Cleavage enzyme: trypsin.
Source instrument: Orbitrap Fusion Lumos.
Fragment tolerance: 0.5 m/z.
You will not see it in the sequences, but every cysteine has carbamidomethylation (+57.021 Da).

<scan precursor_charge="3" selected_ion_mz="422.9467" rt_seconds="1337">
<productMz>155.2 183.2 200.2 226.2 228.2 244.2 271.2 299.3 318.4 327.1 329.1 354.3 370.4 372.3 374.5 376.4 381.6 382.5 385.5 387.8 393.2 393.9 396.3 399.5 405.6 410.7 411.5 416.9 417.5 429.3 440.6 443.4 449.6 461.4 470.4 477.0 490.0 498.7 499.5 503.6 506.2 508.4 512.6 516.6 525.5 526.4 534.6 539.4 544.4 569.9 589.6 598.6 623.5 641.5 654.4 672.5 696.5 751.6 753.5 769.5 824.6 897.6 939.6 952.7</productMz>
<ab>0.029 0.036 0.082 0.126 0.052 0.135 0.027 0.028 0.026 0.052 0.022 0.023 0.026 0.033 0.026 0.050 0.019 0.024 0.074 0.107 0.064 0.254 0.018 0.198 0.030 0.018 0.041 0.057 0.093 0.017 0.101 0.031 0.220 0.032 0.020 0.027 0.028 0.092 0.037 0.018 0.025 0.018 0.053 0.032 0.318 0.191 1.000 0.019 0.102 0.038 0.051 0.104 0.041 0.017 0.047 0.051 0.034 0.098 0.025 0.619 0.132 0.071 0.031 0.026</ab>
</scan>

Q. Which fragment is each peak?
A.
m/z 183.2: b2-NH3+
m/z 200.2: b2+
m/z 226.2: y2-H2O+
m/z 244.2: y2+
m/z 271.2: b3+
m/z 354.3: y3-H2O+
m/z 370.4: b4+
m/z 372.3: y3+
m/z 385.5: y7++
m/z 399.5: y11+++
m/z 443.4: y4+
m/z 449.6: y8++
m/z 498.7: y9++
m/z 512.6: b10++
m/z 525.5: y10-H2O++
m/z 534.6: y10++
m/z 544.4: y5+
m/z 598.6: y11++
m/z 654.4: y6-H2O+
m/z 672.5: y6+
m/z 769.5: y7+
m/z 824.6: b8+
m/z 897.6: y8+

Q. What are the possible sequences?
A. AKAVKPKTAKPK 0.99